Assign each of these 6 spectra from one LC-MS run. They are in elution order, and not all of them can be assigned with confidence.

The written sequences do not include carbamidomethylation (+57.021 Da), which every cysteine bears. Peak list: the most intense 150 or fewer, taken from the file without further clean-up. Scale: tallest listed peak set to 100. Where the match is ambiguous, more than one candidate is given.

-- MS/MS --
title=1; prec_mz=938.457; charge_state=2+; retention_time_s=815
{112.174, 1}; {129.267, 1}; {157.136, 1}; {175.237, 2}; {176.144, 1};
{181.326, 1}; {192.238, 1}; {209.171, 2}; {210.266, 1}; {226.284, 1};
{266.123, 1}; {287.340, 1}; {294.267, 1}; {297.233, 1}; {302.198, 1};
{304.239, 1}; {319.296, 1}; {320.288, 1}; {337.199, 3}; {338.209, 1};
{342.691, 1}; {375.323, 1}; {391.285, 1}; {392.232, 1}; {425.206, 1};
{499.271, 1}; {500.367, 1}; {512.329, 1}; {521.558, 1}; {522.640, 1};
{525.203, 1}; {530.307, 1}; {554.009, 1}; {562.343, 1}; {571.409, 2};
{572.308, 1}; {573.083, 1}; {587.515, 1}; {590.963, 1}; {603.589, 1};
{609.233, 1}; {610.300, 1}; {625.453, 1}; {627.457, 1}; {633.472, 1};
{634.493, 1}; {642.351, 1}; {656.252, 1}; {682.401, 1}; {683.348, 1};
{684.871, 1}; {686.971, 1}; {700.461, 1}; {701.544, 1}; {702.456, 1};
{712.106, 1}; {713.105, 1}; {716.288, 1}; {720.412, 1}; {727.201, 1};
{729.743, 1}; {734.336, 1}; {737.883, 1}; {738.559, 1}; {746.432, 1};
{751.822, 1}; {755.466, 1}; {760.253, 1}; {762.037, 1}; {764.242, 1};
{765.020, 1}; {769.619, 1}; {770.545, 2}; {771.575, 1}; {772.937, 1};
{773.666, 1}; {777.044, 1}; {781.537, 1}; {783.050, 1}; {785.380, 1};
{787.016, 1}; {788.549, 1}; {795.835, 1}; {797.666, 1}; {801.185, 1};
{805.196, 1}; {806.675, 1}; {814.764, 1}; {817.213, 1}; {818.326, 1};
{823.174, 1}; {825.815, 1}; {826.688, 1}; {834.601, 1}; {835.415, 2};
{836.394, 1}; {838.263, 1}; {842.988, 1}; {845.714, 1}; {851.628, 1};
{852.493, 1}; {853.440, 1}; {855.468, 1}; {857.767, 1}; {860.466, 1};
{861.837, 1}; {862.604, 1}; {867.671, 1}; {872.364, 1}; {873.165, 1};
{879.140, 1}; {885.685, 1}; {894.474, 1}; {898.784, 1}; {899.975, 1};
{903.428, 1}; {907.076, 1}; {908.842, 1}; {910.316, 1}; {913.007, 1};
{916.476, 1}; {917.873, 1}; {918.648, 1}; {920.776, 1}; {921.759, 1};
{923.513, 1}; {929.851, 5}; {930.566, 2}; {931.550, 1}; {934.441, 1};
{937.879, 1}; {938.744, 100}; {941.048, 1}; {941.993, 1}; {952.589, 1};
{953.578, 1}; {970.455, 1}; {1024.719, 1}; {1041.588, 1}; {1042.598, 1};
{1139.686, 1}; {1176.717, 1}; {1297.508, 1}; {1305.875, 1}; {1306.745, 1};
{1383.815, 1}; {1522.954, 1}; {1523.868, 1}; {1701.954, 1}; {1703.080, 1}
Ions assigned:
818.326  b8-NH3
683.348  y6-NH3
Best match: AHQPQASDANREPVAER
Posterior probability: 60%

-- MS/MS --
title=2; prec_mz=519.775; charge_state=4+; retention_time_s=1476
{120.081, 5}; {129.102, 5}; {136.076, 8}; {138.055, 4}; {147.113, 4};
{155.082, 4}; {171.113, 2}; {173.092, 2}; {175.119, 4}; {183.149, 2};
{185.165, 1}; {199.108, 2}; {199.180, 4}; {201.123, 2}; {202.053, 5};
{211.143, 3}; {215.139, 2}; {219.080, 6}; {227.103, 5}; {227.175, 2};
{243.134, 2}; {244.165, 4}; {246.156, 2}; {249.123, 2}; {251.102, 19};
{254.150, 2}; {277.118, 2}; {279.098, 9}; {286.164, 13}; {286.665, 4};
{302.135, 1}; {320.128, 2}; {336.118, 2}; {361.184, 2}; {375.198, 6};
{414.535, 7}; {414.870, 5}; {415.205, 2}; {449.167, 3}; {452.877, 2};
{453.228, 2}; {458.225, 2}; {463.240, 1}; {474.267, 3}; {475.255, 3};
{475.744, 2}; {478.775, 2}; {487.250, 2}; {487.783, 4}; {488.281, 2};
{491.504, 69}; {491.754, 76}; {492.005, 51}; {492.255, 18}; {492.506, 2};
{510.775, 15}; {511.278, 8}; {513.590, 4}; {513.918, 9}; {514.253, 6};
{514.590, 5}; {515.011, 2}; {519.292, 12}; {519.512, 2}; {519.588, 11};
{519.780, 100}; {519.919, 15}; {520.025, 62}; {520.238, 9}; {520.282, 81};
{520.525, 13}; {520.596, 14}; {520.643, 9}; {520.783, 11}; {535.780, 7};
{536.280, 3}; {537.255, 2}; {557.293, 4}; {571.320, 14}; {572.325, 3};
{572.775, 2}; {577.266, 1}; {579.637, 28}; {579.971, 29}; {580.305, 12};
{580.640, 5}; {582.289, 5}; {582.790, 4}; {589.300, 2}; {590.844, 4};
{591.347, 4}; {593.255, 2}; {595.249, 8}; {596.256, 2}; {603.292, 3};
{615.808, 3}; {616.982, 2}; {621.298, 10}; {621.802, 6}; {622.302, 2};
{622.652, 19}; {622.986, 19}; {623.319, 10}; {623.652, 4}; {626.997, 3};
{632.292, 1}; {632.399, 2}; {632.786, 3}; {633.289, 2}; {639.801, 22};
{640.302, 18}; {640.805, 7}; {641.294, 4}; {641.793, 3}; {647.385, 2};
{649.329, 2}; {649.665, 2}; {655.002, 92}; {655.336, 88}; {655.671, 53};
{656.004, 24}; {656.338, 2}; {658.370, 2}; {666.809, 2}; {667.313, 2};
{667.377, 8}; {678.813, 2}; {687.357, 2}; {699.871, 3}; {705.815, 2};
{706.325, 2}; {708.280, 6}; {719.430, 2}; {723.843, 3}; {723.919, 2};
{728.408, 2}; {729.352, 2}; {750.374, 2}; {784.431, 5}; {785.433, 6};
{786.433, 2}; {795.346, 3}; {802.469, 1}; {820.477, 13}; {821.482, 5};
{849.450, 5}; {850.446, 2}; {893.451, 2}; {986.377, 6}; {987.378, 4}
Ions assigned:
655.002  y16+++
655.336  y16+++ iso1
491.754  y16++++ iso1
491.504  y16++++
655.671  y16+++ iso2
492.005  y16++++ iso2
579.971  y14+++ iso1
579.637  y14+++
656.004  y16+++ iso3
622.986  y15+++ iso1
622.652  y15+++
492.255  y16++++ iso3
580.305  y14+++ iso2
623.319  y15+++ iso2
535.780  y8++
580.640  y14+++ iso3
623.652  y15+++ iso3
175.119  y1
536.280  y8++ iso1
211.143  b2
183.149  a2
Best match: IPEPVRQADICSREHIR
Posterior probability: 90%
Calculated monoisotopic mass: 2075.0694 Da

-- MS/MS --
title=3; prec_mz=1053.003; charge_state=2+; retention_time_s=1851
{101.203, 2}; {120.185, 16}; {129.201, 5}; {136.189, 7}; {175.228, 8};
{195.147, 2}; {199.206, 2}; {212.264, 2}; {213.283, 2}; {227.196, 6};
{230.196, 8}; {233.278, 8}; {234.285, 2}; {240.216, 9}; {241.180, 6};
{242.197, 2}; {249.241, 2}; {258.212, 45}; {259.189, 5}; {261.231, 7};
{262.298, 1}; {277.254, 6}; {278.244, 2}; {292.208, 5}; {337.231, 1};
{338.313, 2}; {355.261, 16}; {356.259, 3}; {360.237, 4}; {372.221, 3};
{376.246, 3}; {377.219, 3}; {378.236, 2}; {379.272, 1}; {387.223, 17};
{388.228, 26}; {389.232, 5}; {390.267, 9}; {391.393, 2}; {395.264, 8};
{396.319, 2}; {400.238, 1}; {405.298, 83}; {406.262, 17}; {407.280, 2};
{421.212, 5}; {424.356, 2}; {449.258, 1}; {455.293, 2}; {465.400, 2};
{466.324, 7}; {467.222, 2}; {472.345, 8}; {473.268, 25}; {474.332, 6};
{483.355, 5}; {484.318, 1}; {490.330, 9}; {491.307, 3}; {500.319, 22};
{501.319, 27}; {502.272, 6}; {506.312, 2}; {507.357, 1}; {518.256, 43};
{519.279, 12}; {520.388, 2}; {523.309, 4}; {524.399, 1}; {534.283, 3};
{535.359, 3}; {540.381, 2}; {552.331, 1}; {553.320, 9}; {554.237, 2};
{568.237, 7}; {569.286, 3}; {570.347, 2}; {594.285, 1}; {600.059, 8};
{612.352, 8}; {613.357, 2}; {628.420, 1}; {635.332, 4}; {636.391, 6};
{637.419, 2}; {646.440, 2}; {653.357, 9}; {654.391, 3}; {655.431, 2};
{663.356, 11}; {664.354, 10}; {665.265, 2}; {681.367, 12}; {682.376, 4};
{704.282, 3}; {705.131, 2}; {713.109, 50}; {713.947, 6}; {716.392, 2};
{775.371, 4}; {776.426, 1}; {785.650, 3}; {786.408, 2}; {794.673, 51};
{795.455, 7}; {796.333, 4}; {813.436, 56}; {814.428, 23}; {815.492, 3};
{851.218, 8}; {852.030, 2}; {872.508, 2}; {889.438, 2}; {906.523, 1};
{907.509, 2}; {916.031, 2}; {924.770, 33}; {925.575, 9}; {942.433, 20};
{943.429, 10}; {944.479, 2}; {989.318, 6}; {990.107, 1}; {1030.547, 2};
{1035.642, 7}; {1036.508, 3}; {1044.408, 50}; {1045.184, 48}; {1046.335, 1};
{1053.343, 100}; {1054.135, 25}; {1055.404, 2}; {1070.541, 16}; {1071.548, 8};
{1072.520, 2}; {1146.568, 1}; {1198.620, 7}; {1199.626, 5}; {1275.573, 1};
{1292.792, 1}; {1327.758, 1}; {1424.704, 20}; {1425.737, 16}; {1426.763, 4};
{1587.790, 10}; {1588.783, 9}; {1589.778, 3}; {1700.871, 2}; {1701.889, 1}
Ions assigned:
518.256  b4
942.433  y8
1424.704  y12
943.429  y8 iso1
1275.573  b10-NH3
1146.568  b9-NH3
Best match: QEFIYPEKQEPYSAGYR
Posterior probability: 60%

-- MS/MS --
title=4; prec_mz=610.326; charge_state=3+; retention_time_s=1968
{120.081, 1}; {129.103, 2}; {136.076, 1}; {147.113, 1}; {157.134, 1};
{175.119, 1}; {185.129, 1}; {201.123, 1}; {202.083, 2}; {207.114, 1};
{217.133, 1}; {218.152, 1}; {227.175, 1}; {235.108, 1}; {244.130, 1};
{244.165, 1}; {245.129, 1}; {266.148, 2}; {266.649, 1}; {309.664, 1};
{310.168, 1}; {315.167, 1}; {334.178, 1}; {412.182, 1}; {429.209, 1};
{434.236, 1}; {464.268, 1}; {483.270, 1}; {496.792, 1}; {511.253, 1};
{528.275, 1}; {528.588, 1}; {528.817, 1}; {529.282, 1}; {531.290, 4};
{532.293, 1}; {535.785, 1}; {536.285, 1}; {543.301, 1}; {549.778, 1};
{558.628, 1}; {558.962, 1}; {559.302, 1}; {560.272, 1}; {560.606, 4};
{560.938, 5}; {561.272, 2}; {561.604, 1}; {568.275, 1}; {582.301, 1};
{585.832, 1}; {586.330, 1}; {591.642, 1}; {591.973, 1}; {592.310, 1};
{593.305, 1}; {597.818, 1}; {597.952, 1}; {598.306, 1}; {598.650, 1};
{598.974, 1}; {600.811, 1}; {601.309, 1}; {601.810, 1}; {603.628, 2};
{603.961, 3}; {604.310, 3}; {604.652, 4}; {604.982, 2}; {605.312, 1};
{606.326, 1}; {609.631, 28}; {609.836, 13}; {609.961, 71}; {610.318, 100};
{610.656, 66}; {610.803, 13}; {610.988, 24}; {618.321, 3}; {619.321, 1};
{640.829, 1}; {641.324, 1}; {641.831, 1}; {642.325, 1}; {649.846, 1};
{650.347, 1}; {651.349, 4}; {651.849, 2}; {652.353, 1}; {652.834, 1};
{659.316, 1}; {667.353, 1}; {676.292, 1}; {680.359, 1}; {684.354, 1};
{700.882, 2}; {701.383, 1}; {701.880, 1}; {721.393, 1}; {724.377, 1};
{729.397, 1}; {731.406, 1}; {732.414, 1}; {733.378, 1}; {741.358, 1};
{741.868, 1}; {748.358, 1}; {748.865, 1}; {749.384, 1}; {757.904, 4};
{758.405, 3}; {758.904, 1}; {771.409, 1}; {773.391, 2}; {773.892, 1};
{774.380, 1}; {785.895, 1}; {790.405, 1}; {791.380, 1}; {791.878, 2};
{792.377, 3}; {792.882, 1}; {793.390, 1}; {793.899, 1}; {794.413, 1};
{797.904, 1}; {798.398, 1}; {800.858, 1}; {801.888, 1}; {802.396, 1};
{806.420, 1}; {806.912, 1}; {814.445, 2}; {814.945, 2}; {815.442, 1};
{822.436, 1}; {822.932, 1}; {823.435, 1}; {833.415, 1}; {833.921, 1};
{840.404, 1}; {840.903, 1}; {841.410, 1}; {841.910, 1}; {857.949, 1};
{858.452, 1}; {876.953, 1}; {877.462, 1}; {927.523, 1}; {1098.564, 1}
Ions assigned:
651.349  y12++
757.904  y14++
531.290  y5
758.405  y14++ iso1
618.321  y6
651.849  y12++ iso1
202.083  b2
700.882  y13++
814.445  y15++
266.148  y5++
814.945  y15++ iso1
528.275  b5
309.664  y6++
701.383  y13++ iso1
731.406  y7
315.167  b3
585.832  y11++
758.904  y14++ iso2
532.293  y5 iso1
815.442  y15++ iso2
652.353  y12++ iso2
649.846  b12++
619.321  y6 iso1
511.253  b5-NH3
429.209  b4
641.324  b12-NH3++
606.326  b11++
586.330  y11++ iso1
927.523  y9
1098.564  b10
266.649  y5++ iso1
597.818  b11-NH3++
543.301  y15+++
464.268  y9++
650.347  b12++ iso1
201.123  internal-LS
732.414  y7 iso1
549.778  b10++
659.316  b6
641.831  b12-NH3++ iso1
175.119  y1
244.130  internal-DK
749.384  y14-NH3++
701.880  y13++ iso2
529.282  b5 iso1
412.182  b4-NH3
310.168  y6++ iso1
434.236  y4
Best match: SNLNVMDKPVLSPASTR
Posterior probability: 99%
Calculated monoisotopic mass: 1827.9513 Da

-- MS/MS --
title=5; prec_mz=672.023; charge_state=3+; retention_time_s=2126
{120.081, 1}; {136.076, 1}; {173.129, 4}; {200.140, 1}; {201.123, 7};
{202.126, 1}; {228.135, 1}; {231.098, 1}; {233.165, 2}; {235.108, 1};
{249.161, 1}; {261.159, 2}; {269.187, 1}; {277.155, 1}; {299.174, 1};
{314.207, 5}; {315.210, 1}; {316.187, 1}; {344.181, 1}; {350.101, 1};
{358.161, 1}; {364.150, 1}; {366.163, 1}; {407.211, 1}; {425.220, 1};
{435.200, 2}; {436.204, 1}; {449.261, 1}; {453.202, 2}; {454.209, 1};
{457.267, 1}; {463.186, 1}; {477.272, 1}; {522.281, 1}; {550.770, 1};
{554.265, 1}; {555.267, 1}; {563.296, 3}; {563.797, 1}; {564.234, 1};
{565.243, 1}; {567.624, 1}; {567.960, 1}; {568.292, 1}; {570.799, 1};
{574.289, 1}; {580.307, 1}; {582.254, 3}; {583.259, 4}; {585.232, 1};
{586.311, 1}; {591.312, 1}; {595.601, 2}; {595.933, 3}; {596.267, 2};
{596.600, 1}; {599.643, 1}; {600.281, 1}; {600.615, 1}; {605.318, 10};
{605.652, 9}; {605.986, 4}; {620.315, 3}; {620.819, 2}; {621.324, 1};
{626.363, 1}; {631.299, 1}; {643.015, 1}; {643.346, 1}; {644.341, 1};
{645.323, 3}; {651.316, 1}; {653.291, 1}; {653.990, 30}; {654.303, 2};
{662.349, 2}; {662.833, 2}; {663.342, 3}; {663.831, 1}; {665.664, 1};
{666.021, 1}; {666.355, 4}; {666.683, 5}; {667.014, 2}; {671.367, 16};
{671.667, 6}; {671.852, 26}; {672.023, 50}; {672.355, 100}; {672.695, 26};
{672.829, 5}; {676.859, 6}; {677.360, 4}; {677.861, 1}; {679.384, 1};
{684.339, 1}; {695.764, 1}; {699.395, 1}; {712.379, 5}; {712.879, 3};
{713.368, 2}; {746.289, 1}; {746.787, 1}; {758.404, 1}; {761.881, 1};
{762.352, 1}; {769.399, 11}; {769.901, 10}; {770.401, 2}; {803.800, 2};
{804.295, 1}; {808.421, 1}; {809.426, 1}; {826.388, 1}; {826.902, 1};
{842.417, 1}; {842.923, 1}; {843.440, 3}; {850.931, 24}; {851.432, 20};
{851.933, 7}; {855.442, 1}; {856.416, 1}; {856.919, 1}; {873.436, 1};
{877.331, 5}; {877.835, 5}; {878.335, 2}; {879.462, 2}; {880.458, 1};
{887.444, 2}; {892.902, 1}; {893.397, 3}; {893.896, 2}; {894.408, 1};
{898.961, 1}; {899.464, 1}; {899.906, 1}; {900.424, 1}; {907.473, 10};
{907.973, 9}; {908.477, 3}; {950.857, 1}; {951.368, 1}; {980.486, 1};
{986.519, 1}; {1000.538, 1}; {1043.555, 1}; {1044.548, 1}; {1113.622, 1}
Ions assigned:
672.355  precursor+++ iso1
672.023  precursor+++
672.695  precursor+++ iso2
850.931  y14++
851.432  y14++ iso1
769.399  y13++
769.901  y13++ iso1
907.473  y15++
605.318  y15+++
907.973  y15++ iso1
605.652  y15+++ iso1
201.123  b2
851.933  y14++ iso2
676.859  y11++
314.207  b3
712.379  y12++
173.129  a2
605.986  y15+++ iso2
677.360  y11++ iso1
908.477  y15++ iso2
712.879  y12++ iso1
645.323  b6-NH3
620.315  y10++
563.296  y9++
770.401  y13++ iso2
620.819  y10++ iso1
662.349  b6
200.140  internal-LN-CO
563.797  y9++ iso1
567.624  y14+++
643.346  y16+++ iso1
666.021  precursor-H2O+++
842.417  y14-NH3++
567.960  y14+++ iso1
677.861  y11++ iso2
758.404  b7-NH3
477.272  b4
315.210  b3 iso1
299.174  internal-NAL
249.161  internal-IY-CO
621.324  y10++ iso2
899.464  y15-NH3++ iso1
568.292  y14+++ iso2
842.923  y14-NH3++ iso1
898.961  y15-NH3++
643.015  y16+++
591.312  b5
136.076  imm(Y)
202.126  b2 iso1
277.155  internal-IY
574.289  b5-NH3
228.135  internal-LN
Best match: SLIYNALNPMHKEISQR
Posterior probability: 99%
Calculated monoisotopic mass: 2013.0466 Da

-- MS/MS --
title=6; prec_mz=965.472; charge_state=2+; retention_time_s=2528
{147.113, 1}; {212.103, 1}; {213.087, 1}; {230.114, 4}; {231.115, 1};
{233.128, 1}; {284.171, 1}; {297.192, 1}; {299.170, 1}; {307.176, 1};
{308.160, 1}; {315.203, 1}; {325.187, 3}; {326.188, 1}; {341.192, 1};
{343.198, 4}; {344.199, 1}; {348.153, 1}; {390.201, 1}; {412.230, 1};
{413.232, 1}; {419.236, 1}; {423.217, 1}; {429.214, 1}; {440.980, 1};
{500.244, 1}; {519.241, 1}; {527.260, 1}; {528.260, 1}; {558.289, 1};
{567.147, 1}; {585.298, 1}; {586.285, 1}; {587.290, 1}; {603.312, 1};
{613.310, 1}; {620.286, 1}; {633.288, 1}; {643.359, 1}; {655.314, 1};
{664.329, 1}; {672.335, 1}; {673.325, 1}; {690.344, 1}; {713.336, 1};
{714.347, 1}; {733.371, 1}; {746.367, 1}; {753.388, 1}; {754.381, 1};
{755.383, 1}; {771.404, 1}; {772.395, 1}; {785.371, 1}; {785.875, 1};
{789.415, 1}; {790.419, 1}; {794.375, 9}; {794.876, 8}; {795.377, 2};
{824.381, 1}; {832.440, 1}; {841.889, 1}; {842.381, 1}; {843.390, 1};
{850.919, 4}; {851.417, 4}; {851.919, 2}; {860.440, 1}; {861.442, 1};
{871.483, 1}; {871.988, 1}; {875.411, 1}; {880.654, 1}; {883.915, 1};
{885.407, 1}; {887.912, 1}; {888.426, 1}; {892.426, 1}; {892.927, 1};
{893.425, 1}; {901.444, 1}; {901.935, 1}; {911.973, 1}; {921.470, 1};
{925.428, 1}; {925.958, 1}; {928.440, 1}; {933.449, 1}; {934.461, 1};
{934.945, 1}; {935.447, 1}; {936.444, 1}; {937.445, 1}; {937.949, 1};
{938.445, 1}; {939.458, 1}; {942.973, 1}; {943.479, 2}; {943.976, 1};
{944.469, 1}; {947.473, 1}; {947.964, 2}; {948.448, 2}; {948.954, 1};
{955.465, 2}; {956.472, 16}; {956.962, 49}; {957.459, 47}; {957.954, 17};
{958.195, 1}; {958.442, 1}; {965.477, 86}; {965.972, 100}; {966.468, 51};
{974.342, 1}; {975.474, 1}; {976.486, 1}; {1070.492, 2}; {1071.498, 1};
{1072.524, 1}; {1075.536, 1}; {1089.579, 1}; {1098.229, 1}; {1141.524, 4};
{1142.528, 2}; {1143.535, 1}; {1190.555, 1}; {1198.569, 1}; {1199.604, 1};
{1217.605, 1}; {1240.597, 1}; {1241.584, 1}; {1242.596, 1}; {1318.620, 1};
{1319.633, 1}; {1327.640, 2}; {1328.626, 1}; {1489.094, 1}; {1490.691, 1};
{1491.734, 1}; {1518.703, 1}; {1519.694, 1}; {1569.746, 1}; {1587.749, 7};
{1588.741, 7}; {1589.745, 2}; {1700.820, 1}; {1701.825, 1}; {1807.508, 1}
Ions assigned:
965.972  precursor++ iso1
965.477  precursor++
966.468  precursor++ iso2
956.962  precursor-NH3++
957.459  precursor-NH3++ iso1
957.954  precursor-NH3++ iso2
956.472  precursor-H2O++
794.375  y14++
794.876  y14++ iso1
1587.749  y14
1588.741  y14 iso1
1141.524  y10
850.919  y15++
851.417  y15++ iso1
343.198  b3
230.114  b2
325.187  b3-H2O
1589.745  y14 iso2
795.377  y14++ iso2
1142.528  y10 iso1
851.919  y15++ iso2
1327.640  y12
955.465  y8
1070.492  y9
713.336  y6
412.230  y4
842.381  y7
212.103  b2-H2O
1240.597  y11
937.445  y8-H2O
1071.498  y9 iso1
586.285  b5-NH3
527.260  y5
843.390  y7 iso1
315.203  a3
603.312  b5
1143.535  y10 iso2
771.404  b7-H2O
892.927  y16-NH3++
341.192  y3
1490.691  y13
789.415  b7
785.371  y14-H2O++
1518.703  b13
892.426  b16++
901.444  y16++
938.445  y8-H2O iso1
326.188  b3-H2O iso1
344.199  b3 iso1
975.474  b9
772.395  b7-NH3
348.153  internal-PYS
690.344  b6
1519.694  b13 iso1
284.171  y2
633.288  internal-PYSVAD
673.325  b6-NH3
528.260  y5 iso1
1700.820  y15
587.290  b5-NH3 iso1
976.486  b9 iso1
672.335  b6-H2O
231.115  b2 iso1
785.875  y14-H2O++ iso1
147.113  y1
413.232  y4 iso1
1199.604  b11-H2O
655.314  y12-H2O++
1701.825  y15 iso1
1569.746  y14-H2O
790.419  b7 iso1
429.214  internal-LEW
893.425  y16-NH3++ iso1
1217.605  b11
585.298  b5-H2O
213.087  b2-NH3
Best match: QTLPYSVADLEWDAGHK
Posterior probability: 99%
Calculated monoisotopic mass: 1928.9268 Da

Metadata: The sample: run type: standard. Note that fragmentation was by HCD. Sample: chemically synthesised peptides.